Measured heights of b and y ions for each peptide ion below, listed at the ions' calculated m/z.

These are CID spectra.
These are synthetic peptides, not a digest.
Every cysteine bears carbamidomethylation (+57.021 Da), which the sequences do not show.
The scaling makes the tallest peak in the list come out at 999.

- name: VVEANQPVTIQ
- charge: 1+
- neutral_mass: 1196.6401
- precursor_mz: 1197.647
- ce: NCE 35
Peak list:
557.329 = 230 [y5],
641.325 = 110 [b6],
738.378 = 60 [b7],
799.431 = 50 [y7],
837.446 = 230 [b8],
870.468 = 20 [y8],
938.494 = 150 [b9],
999.511 = 100 [y9],
1051.578 = 999 [b10]
END

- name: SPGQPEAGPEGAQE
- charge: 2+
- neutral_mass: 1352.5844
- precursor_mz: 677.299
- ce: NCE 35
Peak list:
242.114 = 40 [b3],
276.119 = 160 [y2],
347.156 = 20 [y3],
370.172 = 789 [b4],
404.178 = 90 [y4],
467.225 = 10 [b5],
533.220 = 20 [y5],
596.267 = 230 [b6],
630.273 = 120 [y6],
667.305 = 160 [b7],
687.294 = 210 [y7],
724.326 = 80 [b8],
758.332 = 130 [y8],
821.379 = 20 [b9],
887.374 = 30 [y9],
950.421 = 220 [b10],
984.427 = 999 [y10],
1007.443 = 120 [b11],
1078.480 = 480 [b12],
1112.485 = 20 [y11],
1169.507 = 30 [y12],
1206.539 = 110 [b13]
END

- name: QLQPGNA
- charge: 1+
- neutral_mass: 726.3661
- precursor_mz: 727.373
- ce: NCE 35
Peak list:
242.150 = 30 [b2],
261.119 = 10 [y3],
358.172 = 999 [y4],
370.208 = 370 [b3],
467.261 = 20 [b4],
486.231 = 130 [y5],
599.315 = 20 [y6],
638.326 = 160 [b6]
END

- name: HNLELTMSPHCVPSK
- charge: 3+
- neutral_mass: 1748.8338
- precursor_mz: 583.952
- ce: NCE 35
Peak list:
215.637 = 53 [y4^2],
234.145 = 105 [y2],
252.109 = 263 [b2],
331.198 = 421 [y3],
354.687 = 210 [b6^2],
364.181 = 368 [y6^2],
412.708 = 736 [y7^2],
430.266 = 105 [y4],
456.224 = 158 [y8^2],
463.724 = 158 [b8^2],
494.236 = 263 [b4],
512.250 = 53 [b9^2],
521.744 = 263 [y9^2],
572.268 = 999 [y10^2],
590.297 = 158 [y5],
607.320 = 210 [b5],
628.810 = 210 [y11^2],
660.795 = 315 [b11^2],
693.331 = 263 [y12^2],
708.367 = 263 [b6],
710.329 = 579 [b12^2],
727.356 = 158 [y6],
749.873 = 999 [y13^2],
802.371 = 263 [b14^2],
806.895 = 999 [y14^2],
824.408 = 683 [y7],
839.408 = 263 [b7],
911.440 = 368 [y8],
926.440 = 210 [b8],
1042.481 = 53 [y9]
END

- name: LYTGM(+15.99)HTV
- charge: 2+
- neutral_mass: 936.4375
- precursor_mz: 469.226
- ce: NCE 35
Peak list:
219.134 = 30 [y2],
277.155 = 360 [b2],
331.152 = 40 [y6^2],
356.193 = 30 [y3],
378.202 = 100 [b3],
410.687 = 140 [b7^2],
412.684 = 80 [y7^2],
503.228 = 20 [y4],
560.250 = 150 [y5],
661.297 = 999 [y6],
719.318 = 20 [b6],
820.366 = 10 [b7],
824.361 = 50 [y7]
END

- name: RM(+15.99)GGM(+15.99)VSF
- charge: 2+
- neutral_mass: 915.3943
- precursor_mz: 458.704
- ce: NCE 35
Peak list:
166.086 = 260 [y1],
253.118 = 370 [y2],
304.144 = 20 [b2],
332.649 = 60 [b6^2],
352.187 = 50 [y3],
376.165 = 999 [b7^2],
418.187 = 30 [b4],
565.222 = 100 [b5],
664.291 = 549 [b6],
751.323 = 480 [b7]
END

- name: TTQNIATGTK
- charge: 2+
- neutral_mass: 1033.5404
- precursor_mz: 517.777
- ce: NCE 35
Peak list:
203.103 = 350 [b2],
248.160 = 30 [y2],
305.182 = 260 [y3],
331.161 = 40 [b3],
406.230 = 360 [y4],
416.730 = 609 [y8^2],
445.204 = 110 [b4],
467.254 = 210 [y9^2],
477.267 = 749 [y5],
558.288 = 300 [b5],
590.351 = 170 [y6],
629.325 = 110 [b6],
704.394 = 549 [y7],
730.373 = 50 [b7],
832.452 = 999 [y8],
888.442 = 90 [b9],
933.500 = 30 [y9]
END

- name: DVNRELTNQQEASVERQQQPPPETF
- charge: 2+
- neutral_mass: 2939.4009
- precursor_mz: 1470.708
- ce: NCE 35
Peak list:
493.229 = 20 [y4],
590.282 = 120 [y5],
614.289 = 30 [b5],
687.335 = 270 [y6],
727.373 = 10 [b6],
828.421 = 20 [b7],
935.456 = 20 [b16^2],
942.464 = 40 [b8],
943.452 = 30 [y8],
999.979 = 20 [y17^2],
1057.001 = 30 [y18^2],
1063.515 = 60 [b18^2],
1070.522 = 70 [b9],
1071.510 = 40 [y9],
1127.544 = 90 [b19^2],
1176.070 = 20 [b20^2],
1198.581 = 30 [b10],
1224.597 = 20 [b21^2],
1227.612 = 300 [y10],
1228.588 = 180 [y21^2],
1273.123 = 20 [b22^2],
1306.639 = 50 [y22^2],
1327.624 = 180 [b11],
1337.644 = 320 [b23^2],
1356.654 = 60 [y11],
1363.660 = 50 [y23^2],
1388.168 = 70 [b24^2],
1398.661 = 50 [b12],
1413.194 = 999 [y24^2],
1455.723 = 20 [y12],
1485.693 = 10 [b13],
1542.755 = 30 [y13],
1584.761 = 20 [b14],
1613.792 = 170 [y14],
1713.804 = 170 [b15],
1742.834 = 20 [y15],
1869.905 = 10 [b16],
1870.893 = 20 [y16],
1998.952 = 20 [y17]
END

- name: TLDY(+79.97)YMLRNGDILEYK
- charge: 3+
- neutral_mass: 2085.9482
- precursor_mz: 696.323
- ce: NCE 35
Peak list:
215.139 = 50 [b2],
310.176 = 80 [y2],
330.166 = 30 [b3],
439.219 = 20 [y3],
476.243 = 10 [y8^2],
552.303 = 50 [y4],
554.293 = 150 [y9^2],
568.746 = 60 [b8^2],
573.196 = 40 [b4],
610.835 = 80 [y10^2],
625.767 = 60 [b9^2],
654.278 = 50 [b10^2],
665.387 = 100 [y5],
676.356 = 120 [y11^2],
711.792 = 40 [b11^2],
736.259 = 20 [b5],
757.887 = 120 [y12^2],
768.334 = 40 [b12^2],
780.414 = 40 [y6],
824.876 = 30 [b13^2],
837.435 = 40 [y7],
867.299 = 10 [b6],
879.402 = 250 [y13^2],
889.397 = 30 [b14^2],
936.916 = 999 [y14^2],
951.478 = 60 [y8],
970.929 = 20 [b15^2],
980.383 = 30 [b7],
993.458 = 20 [y15^2]
END

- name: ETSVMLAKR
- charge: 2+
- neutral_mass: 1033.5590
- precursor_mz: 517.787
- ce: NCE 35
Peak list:
175.119 = 150 [y1],
231.098 = 50 [b2],
303.214 = 180 [y2],
309.691 = 90 [y5^2],
318.130 = 40 [b3],
359.226 = 80 [y6^2],
374.251 = 490 [y3],
402.742 = 559 [y7^2],
417.198 = 50 [b4],
430.731 = 20 [b8^2],
453.265 = 310 [y8^2],
487.335 = 759 [y4],
548.238 = 20 [b5],
618.376 = 999 [y5],
661.323 = 20 [b6],
717.444 = 180 [y6],
732.360 = 20 [b7],
804.476 = 370 [y7],
860.455 = 30 [b8]
END

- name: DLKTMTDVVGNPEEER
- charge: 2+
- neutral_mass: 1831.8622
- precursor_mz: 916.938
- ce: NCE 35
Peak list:
304.162 = 40 [y2],
357.213 = 30 [b3],
433.204 = 90 [y3],
458.261 = 80 [b4],
502.260 = 20 [b9^2],
530.771 = 20 [b10^2],
562.247 = 10 [y4],
572.267 = 20 [y10^2],
589.301 = 70 [b5],
636.319 = 10 [b12^2],
659.299 = 519 [y5],
688.312 = 10 [y12^2],
690.349 = 80 [b6],
700.840 = 20 [b13^2],
738.835 = 20 [y13^2],
765.361 = 10 [b14^2],
773.342 = 210 [y6],
802.883 = 380 [y14^2],
805.376 = 200 [b7],
829.883 = 40 [b15^2],
830.364 = 999 [y7],
859.425 = 819 [y15^2],
904.444 = 150 [b8],
929.432 = 549 [y8],
1003.513 = 350 [b9],
1028.501 = 380 [y9],
1060.534 = 100 [b10],
1143.528 = 230 [y10],
1174.577 = 220 [b11],
1244.575 = 380 [y11],
1375.616 = 220 [y12],
1400.673 = 60 [b13],
1476.663 = 320 [y13],
1529.715 = 40 [b14],
1658.758 = 70 [b15]
END

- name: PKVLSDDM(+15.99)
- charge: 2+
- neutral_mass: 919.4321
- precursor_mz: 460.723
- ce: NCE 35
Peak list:
166.053 = 280 [y1],
226.155 = 230 [b2],
263.173 = 80 [b5^2],
281.080 = 420 [y2],
325.223 = 210 [b3],
378.200 = 160 [b7^2],
396.107 = 160 [y3],
438.307 = 999 [b4],
483.139 = 779 [y4],
525.340 = 170 [b5],
596.223 = 190 [y5],
640.366 = 330 [b6],
695.292 = 250 [y6],
755.393 = 519 [b7],
823.387 = 60 [y7]
END

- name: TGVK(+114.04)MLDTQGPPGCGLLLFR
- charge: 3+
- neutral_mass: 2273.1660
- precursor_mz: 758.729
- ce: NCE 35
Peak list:
258.145 = 10 [b3],
322.187 = 120 [y2],
331.223 = 10 [y5^2],
435.271 = 130 [y3],
439.749 = 20 [y7^2],
480.745 = 20 [b8^2],
500.283 = 70 [b4],
516.787 = 90 [y9^2],
544.774 = 30 [b9^2],
548.355 = 150 [y4],
565.313 = 999 [y10^2],
573.285 = 70 [b10^2],
593.824 = 440 [y11^2],
621.811 = 100 [b11^2],
631.323 = 90 [b5],
657.853 = 120 [y12^2],
661.440 = 80 [y5],
670.337 = 30 [b12^2],
698.848 = 40 [b13^2],
708.377 = 120 [y13^2],
718.461 = 200 [y6],
744.407 = 220 [b6],
778.863 = 40 [b14^2],
807.374 = 20 [b15^2],
822.432 = 100 [y15^2],
859.434 = 120 [b7],
863.916 = 60 [b16^2],
878.492 = 100 [y7],
887.953 = 200 [y16^2],
920.458 = 80 [b17^2],
935.513 = 80 [y8],
960.482 = 80 [b8],
977.000 = 50 [b18^2],
1009.022 = 200 [y17^2],
1032.566 = 270 [y9],
1050.534 = 20 [b19^2],
1058.556 = 40 [y18^2],
1088.541 = 240 [b9],
1129.619 = 190 [y10],
1145.562 = 320 [b10],
1186.640 = 110 [y11]
END